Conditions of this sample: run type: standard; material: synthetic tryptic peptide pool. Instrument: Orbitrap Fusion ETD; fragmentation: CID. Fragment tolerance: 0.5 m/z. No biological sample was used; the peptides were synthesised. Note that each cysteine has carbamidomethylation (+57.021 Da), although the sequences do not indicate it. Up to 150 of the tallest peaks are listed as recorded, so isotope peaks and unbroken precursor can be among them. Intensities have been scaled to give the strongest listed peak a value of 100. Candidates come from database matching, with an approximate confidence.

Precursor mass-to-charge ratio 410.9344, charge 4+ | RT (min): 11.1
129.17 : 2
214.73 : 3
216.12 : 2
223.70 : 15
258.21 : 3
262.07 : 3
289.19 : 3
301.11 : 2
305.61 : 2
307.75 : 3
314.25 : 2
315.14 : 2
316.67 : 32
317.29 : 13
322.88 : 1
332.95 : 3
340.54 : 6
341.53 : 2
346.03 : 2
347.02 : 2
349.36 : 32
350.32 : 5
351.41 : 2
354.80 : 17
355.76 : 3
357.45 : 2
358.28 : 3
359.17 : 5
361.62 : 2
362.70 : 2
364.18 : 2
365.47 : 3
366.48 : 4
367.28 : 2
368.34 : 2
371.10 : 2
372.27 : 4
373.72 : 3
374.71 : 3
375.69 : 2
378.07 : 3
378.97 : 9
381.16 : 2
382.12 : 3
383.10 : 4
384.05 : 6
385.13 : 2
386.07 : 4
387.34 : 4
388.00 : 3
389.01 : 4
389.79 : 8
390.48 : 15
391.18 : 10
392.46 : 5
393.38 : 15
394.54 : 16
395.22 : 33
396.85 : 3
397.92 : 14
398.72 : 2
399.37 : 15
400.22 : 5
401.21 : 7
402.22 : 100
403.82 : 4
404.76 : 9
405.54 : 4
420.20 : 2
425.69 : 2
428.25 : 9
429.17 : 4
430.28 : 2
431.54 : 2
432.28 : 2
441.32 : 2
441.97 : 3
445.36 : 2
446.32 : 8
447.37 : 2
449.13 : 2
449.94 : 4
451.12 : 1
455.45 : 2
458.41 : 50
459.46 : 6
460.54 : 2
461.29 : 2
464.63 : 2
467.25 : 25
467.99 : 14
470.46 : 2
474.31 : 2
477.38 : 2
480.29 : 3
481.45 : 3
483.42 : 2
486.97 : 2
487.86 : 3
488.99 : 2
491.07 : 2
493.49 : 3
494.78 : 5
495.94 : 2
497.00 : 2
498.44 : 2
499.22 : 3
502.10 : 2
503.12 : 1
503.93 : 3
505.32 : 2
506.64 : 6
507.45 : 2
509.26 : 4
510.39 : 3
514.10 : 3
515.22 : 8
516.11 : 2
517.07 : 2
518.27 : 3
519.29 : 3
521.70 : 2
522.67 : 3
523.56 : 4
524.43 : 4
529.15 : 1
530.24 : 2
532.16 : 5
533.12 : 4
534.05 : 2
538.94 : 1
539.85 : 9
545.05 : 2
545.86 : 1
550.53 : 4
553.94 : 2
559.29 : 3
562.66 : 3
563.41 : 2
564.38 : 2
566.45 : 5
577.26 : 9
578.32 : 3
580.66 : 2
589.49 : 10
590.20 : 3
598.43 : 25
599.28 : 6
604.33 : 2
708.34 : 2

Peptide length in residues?
Residue count: 14.

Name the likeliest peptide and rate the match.
YHM[+15.9949]EMNSKSAPSSR, probability 85%

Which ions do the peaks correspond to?
y4(2+) at 223.70, y3 at 349.36, y3 iso1 at 350.32, b5(2+) at 354.80, b10(3+) at 399.37, y4-H2O at 428.25, y9-H2O(2+) at 458.41, y9(2+) at 467.25, b4 at 577.26, b4 iso1 at 578.32, b10-H2O(2+) at 589.49, b10(2+) at 598.43

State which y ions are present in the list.
y3, y4 and y9.

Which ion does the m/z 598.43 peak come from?
The peak at m/z 598.43 is the ion b10(2+), which here means the first 10 residues (YHMEMNSKSA), charge 2+.